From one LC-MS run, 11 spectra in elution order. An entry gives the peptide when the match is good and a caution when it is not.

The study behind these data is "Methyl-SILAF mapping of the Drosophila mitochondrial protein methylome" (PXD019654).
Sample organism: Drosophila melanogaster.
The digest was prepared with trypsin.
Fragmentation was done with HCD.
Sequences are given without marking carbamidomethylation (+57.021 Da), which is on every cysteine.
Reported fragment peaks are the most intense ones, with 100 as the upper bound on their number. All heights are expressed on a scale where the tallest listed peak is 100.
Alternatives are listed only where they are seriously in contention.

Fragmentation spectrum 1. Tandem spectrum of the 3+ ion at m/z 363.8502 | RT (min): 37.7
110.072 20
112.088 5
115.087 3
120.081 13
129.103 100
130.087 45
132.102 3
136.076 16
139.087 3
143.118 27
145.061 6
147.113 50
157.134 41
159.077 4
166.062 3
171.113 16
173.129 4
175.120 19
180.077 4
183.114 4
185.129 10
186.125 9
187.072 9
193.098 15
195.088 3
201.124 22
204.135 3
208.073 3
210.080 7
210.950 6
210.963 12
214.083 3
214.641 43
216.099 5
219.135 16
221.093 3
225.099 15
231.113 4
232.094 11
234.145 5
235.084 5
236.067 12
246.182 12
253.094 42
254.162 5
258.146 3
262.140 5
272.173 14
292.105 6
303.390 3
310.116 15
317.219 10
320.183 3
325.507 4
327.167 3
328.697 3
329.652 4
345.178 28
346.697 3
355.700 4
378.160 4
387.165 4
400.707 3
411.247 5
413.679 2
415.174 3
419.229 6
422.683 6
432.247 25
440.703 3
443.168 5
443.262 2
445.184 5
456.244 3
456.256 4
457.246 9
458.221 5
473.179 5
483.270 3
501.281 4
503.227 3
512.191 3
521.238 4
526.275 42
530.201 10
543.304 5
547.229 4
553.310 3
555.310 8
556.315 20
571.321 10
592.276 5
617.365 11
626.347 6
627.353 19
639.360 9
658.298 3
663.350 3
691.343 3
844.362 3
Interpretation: DHGYGKDAVK - 0.99
Chemical formula: C47H72N14O16; Precursor error: +3.4 ppm; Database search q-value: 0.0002; Measured neutral mass: 1088.529 Da
Peak labels: 110.072 is imm. H | 129.103 is y1-18 | 130.087 is y1-17 | 136.076 is imm. Y | 147.113 is y1 | 225.099 is a2 | 235.084 is b2-18 | 246.182 is y2 | 253.094 is b2 | 292.105 is b3-18 | 310.116 is b3 | 317.219 is y3 | 325.507 is y9^3+ | 329.652 is b6^2+ | 378.160 is b7-18^2+ | 387.165 is b7^2+ | 413.679 is b8-18^2+ | 415.174 is int. HGYG | 419.229 is y8^2+ | 422.683 is b8^2+ | 432.247 is y4 | 445.184 is a4 | 473.179 is b4 | 512.191 is b5-18 | 530.201 is b5 | 617.365 is y6 | 658.298 is b6 | 844.362 is b8

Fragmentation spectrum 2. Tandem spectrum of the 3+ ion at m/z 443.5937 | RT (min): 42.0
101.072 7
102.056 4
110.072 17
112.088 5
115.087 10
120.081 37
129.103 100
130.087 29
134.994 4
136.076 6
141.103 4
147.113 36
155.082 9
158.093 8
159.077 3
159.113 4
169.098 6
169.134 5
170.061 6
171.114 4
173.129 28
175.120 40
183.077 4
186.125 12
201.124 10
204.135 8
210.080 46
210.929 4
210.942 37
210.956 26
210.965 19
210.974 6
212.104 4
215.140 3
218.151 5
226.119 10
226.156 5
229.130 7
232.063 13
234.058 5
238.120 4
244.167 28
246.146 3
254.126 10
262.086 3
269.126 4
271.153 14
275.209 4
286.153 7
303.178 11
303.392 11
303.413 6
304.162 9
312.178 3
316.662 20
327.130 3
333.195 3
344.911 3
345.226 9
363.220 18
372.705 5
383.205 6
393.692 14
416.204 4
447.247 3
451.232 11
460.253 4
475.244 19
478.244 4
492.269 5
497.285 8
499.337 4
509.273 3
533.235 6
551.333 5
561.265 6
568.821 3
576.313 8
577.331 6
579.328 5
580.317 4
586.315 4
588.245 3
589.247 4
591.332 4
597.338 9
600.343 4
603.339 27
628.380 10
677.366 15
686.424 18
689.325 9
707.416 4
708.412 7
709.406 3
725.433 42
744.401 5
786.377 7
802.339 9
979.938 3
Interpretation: NRFGKPERPVK isolated at M+1 - 0.98
Chemical formula: C59H98N20O15; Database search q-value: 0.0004; Taxon: Drosophila melanogaster; Measured neutral mass: 1327.759 Da (M+1 peak)
Peak labels: 102.056 is imm. E | 112.088 is imm. R-17 | 120.081 is imm. F | 129.103 is y1-18 | 130.087 is y1-17 | 147.113 is y1 | 254.126 is b2-17 | 271.153 is b2 | 333.195 is int. FGK | 363.220 is y6^2+ | 383.205 is int. PER | 447.247 is a4 | 475.244 is b4 | 499.337 is y4 | 579.328 is int. PERPV | 586.315 is b5-17 | 591.332 is b10^2+ | 603.339 is b5 | 628.380 is y5 | 708.412 is y6-17 | 725.433 is y6

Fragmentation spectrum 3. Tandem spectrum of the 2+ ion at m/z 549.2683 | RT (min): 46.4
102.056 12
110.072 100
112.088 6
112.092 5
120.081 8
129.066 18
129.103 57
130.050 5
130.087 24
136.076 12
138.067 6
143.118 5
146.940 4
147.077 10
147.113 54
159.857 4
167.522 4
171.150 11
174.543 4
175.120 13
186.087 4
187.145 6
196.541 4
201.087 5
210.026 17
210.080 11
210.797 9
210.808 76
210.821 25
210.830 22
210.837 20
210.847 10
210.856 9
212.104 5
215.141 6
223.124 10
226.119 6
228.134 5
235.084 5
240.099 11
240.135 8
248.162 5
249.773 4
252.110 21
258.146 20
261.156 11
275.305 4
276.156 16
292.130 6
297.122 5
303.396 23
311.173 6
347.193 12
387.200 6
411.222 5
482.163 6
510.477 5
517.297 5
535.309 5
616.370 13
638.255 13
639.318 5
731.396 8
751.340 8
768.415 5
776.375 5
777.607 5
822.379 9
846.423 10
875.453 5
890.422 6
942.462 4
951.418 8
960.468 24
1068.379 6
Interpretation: HNN[+0.9840]DVGLAEK - 0.99
Chemical formula: C45H72N14O18; Precursor error: +6.5 ppm; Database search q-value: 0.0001; Taxon: Drosophila melanogaster; Measured neutral mass: 1096.522 Da
Peak labels: 102.056 is imm. E | 110.072 is imm. H | 129.103 is y1-18 | 130.087 is y1-17 | 147.113 is y1 | 235.084 is b2-17 | 252.110 is b2 | 258.146 is y2-18 | 276.156 is y2 | 347.193 is y3 | 482.163 is b4 | 517.297 is y5 | 616.370 is y6 | 638.255 is b6 | 731.396 is y7 | 751.340 is b7 | 822.379 is b8 | 846.423 is y8 | 942.462 is y9-18 | 951.418 is b9 | 960.468 is y9

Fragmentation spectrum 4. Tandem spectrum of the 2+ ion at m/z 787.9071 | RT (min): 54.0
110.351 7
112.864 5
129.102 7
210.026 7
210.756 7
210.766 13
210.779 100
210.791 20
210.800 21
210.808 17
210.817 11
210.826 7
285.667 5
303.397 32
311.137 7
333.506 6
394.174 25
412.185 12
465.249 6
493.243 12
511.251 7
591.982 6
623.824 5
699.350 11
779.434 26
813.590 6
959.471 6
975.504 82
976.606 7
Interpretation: NGQKFEGITYYPR isolated at M+2 - 0.25; else N[+0.9840]GQKFEGITYYPR isolated at M+1 - 0.05
The 1 Da shift has two readings: isotope or deamidation.
Measured neutral mass: 1573.800 Da (M+2 peak)
Peak labels, assuming the first: 699.350 is y5 | 975.504 is b9

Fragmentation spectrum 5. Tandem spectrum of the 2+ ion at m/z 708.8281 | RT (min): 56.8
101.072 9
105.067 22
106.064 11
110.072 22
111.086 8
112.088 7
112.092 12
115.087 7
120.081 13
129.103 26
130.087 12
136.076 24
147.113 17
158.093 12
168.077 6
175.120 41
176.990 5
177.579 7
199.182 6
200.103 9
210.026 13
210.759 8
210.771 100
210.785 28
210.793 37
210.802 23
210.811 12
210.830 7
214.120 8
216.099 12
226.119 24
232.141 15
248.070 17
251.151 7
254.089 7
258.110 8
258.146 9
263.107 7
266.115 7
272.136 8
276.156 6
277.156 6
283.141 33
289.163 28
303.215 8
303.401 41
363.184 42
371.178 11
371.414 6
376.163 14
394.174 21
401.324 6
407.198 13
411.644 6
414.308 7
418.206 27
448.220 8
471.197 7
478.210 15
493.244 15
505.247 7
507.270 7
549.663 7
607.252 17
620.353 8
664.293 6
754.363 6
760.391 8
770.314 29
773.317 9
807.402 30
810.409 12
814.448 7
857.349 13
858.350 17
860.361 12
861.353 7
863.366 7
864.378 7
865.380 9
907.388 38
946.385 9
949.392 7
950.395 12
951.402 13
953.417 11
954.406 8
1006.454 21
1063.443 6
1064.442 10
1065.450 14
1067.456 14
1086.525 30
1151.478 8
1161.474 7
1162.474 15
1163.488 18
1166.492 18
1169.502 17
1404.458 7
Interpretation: QGPQVNEEQMEK - 0.99
Chemical formula: C57H93N17O23S; Precursor error: +4.6 ppm; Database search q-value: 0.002; Measured neutral mass: 1415.642 Da
Peak labels: 101.072 is a1 | 129.103 is y1-18 | 130.087 is y1-17 | 147.113 is y1 | 158.093 is a2 | 168.077 is b2-18 | 258.146 is y2-18 | 266.115 is b3-17 | 276.156 is y2 | 283.141 is b3 | 394.174 is b4-17 | 407.198 is y3 | 493.244 is b5-17 | 664.293 is y5 | 864.378 is b8-18 | 865.380 is b8-17 | 907.388 is y7 | 1006.454 is y8

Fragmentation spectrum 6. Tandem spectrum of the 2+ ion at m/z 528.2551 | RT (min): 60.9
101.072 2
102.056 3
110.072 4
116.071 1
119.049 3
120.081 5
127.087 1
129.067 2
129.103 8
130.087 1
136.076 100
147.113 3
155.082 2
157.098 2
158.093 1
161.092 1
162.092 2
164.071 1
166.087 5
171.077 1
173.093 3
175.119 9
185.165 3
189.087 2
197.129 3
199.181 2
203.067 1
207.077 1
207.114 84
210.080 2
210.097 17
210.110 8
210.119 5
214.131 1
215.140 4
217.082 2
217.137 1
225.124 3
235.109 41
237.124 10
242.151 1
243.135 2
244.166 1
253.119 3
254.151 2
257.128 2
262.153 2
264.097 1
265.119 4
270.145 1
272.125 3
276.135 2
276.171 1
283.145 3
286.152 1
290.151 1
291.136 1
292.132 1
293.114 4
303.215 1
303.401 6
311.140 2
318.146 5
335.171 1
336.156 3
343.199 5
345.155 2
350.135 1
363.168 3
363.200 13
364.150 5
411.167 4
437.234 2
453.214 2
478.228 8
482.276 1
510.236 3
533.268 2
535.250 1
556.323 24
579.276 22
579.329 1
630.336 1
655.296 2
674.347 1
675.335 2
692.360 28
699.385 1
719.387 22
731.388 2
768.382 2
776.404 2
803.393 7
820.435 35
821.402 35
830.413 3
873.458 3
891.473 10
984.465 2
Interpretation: AYELTDTSR - 0.99
Chemical formula: C44H70N12O18; Precursor error: +2.4 ppm; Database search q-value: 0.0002; Taxon: Drosophila melanogaster; Measured neutral mass: 1054.496 Da
Peak labels: 102.056 is imm. E | 136.076 is imm. Y | 158.093 is y1-17 | 161.092 is int. TS-28 | 171.077 is int. TS-18 | 175.119 is y1 | 189.087 is int. TS | 197.129 is int. LT-18 | 207.114 is a2 | 215.140 is int. LT | 217.082 is int. TD | 225.124 is int. EL-18 | 235.109 is b2 | 243.135 is int. EL | 262.153 is y2 | 265.119 is int. YE-28 | 293.114 is int. YE | 336.156 is a3 | 363.200 is y3 | 364.150 is b3 | 478.228 is y4 | 579.276 is y5 | 674.347 is y6-18 | 675.335 is y6-17 | 692.360 is y6 | 803.393 is y7-18 | 821.402 is y7 | 984.465 is y8

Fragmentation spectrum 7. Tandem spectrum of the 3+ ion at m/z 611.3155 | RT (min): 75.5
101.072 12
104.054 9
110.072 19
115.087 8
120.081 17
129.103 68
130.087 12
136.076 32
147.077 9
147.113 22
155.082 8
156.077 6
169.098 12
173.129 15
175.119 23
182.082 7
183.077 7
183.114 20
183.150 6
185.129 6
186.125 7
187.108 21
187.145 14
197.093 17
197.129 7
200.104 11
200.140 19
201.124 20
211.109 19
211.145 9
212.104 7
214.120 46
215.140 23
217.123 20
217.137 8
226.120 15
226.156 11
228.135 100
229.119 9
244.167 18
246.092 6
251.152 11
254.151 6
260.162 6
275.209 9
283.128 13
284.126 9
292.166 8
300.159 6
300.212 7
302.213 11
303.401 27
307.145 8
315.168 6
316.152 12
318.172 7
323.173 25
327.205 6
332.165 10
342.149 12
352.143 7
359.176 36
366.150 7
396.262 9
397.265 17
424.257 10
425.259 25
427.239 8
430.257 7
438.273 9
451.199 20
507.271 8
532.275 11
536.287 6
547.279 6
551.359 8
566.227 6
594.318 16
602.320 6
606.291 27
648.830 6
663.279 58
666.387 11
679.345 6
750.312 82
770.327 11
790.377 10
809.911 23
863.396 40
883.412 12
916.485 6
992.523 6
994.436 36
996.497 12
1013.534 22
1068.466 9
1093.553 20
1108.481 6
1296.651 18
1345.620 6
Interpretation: VNPPQPGEPSYDLYKK - 0.99
Chemical formula: C84H126N20O26; Precursor error: +5.2 ppm; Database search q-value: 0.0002; Taxon: Drosophila melanogaster; Measured neutral mass: 1830.925 Da
Peak labels: 101.072 is imm. Q | 129.103 is y1-18 | 130.087 is y1-17 | 136.076 is imm. Y | 147.113 is y1 | 186.125 is a2 | 197.093 is b2-17 | 214.120 is b2 | 275.209 is y2 | 438.273 is y3 | 507.271 is y8^2+ | 536.287 is b5 | 551.359 is y4 | 648.830 is y11^2+ | 666.387 is y5 | 809.911 is y14^2+ | 916.485 is y7 | 1013.534 is y8 | 1296.651 is y11

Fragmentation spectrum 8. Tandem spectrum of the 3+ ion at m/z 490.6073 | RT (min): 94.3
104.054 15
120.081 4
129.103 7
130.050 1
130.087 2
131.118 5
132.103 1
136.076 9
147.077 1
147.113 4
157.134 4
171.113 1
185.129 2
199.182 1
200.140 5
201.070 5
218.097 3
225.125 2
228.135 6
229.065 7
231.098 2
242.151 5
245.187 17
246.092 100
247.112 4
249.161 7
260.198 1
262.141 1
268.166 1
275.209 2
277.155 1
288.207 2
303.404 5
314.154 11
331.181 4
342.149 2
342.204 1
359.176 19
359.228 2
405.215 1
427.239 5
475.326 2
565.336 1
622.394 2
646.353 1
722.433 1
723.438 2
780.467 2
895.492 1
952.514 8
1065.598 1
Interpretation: LQYLGN[+0.9840]GTFSIKK - 0.99
Chemical formula: C68H108N16O20; Precursor error: +5.1 ppm; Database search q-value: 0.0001; Measured neutral mass: 1468.800 Da
Peak labels: 120.081 is imm. F | 129.103 is y1-18 | 130.087 is y1-17 | 136.076 is imm. Y | 147.113 is y1 | 225.125 is b2-17 | 242.151 is b2 | 275.209 is y2 | 405.215 is b3 | 475.326 is y4 | 622.394 is y5 | 723.438 is y6 | 780.467 is y7 | 895.492 is y8 | 952.514 is y9 | 1065.598 is y10

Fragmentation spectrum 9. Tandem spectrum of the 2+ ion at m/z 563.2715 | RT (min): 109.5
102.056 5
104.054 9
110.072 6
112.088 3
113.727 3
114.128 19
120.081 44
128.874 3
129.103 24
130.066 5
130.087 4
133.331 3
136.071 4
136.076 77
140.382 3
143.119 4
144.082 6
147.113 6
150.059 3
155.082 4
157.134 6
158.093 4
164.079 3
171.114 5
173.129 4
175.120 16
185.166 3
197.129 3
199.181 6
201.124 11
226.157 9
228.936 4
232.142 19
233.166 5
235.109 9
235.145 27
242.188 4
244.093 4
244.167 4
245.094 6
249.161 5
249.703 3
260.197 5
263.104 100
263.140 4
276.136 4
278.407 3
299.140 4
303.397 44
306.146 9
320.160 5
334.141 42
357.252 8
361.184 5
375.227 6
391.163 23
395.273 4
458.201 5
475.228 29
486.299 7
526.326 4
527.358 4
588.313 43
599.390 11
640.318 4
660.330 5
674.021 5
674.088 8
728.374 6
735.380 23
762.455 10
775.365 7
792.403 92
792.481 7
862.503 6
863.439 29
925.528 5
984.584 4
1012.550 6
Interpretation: [+27.9949]-YAAGFLNEGR - 0.90
Chemical formula: C50H72N14O16; Precursor error: +3.0 ppm; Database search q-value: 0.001; Measured neutral mass: 1124.528 Da
Peak labels: 102.056 is imm. E | 112.088 is imm. R-17 | 120.081 is imm. F | 136.076 is imm. Y | 158.093 is y1-17 | 175.120 is y1 | 232.142 is y2 | 235.109 is a2 | 244.093 is int. NE | 245.094 is b2-18 | 263.104 is b2 | 276.136 is int. AGF | 306.146 is a3 | 334.141 is b3 | 361.184 is y3 | 391.163 is b4 | 458.201 is y4-17 | 475.228 is y4 | 588.313 is y5 | 735.380 is y6 | 792.403 is y7 | 863.439 is y8

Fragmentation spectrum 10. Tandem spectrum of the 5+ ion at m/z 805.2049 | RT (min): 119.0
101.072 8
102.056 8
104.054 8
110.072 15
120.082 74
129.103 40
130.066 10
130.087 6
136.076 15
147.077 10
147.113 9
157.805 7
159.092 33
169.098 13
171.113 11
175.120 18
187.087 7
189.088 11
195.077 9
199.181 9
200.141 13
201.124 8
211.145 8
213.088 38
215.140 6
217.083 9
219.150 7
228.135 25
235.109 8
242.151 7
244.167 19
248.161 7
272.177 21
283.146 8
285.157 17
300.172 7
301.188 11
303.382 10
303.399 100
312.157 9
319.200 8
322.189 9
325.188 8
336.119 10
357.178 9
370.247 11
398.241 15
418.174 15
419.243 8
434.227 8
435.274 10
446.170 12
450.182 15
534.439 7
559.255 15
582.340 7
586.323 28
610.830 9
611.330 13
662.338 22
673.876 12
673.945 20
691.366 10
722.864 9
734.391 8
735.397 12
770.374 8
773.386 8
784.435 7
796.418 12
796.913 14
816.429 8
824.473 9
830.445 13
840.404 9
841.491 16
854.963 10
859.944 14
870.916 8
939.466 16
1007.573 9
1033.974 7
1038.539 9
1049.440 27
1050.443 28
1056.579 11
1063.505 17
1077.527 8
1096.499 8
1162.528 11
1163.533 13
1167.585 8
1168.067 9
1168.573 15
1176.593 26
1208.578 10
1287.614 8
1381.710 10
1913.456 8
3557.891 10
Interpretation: DTLKQPFVSTETVHTPAEGDFSNVRPINFEIDDATK isolated at M+3 - 0.90
Chemical formula: C177H272N46O61; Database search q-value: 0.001; Taxon: Drosophila melanogaster; Measured neutral mass: 4020.988 Da (M+3 peak)
Peak labels: 101.072 is imm. Q | 102.056 is imm. E | 110.072 is imm. H | 120.082 is imm. F | 129.103 is y1-18 | 130.087 is y1-17 | 147.113 is y1 | 189.088 is a2 | 217.083 is b2 | 248.161 is y2 | 301.188 is y3-18 | 312.157 is b3-18 | 319.200 is y3 | 434.227 is y4 | 586.323 is b5 | 662.338 is y6 | 816.429 is y14^2+ | 830.445 is b7 | 859.944 is y15^2+ | 1077.527 is b20^2+ | 1168.067 is y21^2+ | 1168.573 is y21^2+ iso1

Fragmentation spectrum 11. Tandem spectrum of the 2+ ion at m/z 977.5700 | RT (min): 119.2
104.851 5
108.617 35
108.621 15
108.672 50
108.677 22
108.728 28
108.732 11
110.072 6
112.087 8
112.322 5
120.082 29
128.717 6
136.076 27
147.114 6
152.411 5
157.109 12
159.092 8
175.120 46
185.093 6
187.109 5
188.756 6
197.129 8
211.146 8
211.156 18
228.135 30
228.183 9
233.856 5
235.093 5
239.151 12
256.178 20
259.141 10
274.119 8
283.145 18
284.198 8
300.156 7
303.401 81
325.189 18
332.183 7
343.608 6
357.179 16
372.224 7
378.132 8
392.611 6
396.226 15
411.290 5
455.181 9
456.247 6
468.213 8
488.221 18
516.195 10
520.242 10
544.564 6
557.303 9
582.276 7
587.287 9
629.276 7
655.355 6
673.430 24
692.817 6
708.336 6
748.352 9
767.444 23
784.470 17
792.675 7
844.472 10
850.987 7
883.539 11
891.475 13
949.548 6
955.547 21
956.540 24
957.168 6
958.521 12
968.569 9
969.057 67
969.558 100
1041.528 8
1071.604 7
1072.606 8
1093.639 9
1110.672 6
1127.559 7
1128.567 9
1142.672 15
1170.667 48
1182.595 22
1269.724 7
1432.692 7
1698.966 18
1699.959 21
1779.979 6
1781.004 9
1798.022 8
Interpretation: RVPAGTYVNIVPLNALTR - 0.90
Chemical formula: C88H148N26O24; Precursor error: +4.8 ppm; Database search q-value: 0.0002; Taxon: Drosophila melanogaster; Measured neutral mass: 1953.125 Da
Peak labels: 112.087 is imm. R-17 | 136.076 is imm. Y | 157.109 is y1-18 | 175.120 is y1 | 228.183 is a2 | 239.151 is b2-17 | 256.178 is b2 | 259.141 is y2-17 | 325.189 is int. PLN | 372.224 is y3-17 | 396.226 is int. PLNA | 557.303 is y5-17 | 767.444 is y7-17 | 784.470 is y7 | 844.472 is b8 | 883.539 is y8 | 958.521 is b9 | 968.569 is prec-18^2+ | 969.057 is prec-17^2+ | 969.558 is prec-17^2+ iso1 | 1071.604 is b10 | 1072.606 is b10 iso1 | 1093.639 is y10-17 | 1110.672 is y10 | 1142.672 is a11 | 1170.667 is b11 | 1698.966 is y16 | 1699.959 is y16 iso1 | 1781.004 is y17-17 | 1798.022 is y17